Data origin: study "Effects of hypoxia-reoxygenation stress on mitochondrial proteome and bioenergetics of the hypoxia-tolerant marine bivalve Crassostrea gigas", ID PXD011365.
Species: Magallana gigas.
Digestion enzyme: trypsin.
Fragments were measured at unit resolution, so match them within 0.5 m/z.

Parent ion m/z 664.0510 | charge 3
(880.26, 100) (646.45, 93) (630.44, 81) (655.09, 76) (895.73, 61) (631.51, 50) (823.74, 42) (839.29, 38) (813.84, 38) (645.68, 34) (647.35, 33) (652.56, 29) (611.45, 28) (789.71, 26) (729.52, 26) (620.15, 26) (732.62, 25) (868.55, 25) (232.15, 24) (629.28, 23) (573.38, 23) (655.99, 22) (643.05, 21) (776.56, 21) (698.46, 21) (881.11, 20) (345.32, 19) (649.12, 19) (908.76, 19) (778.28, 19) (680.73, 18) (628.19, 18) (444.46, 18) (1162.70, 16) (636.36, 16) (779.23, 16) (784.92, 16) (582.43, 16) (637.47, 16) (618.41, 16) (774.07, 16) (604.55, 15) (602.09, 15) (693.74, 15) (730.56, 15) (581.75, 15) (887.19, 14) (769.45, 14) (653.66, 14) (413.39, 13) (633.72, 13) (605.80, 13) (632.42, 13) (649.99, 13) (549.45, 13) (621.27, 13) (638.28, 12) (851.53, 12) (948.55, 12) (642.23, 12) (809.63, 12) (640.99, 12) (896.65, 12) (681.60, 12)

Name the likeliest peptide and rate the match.
SLLVADVAVFFVVGEVIGR
Reliability: confident, 99%

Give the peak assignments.
b17^2 at 880.26, y6 at 630.44, y17^2 at 895.73, b16^2 at 823.74, y16^2 at 839.29, y11^2 at 611.45, y15^2 at 789.71, y7 at 729.52, b9 at 868.55, y2 at 232.15, y5 at 573.38, b7 at 698.46, y3 at 345.32, b18^2 at 908.76, y4 at 444.46, b11 at 1162.70, b15^2 at 774.07, y7+i at 730.56, b8 at 769.45, b4 at 413.39

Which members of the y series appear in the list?
y2, y3, y4, y5, y6, y7, y11, y15, y16 and y17.

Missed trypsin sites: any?
None.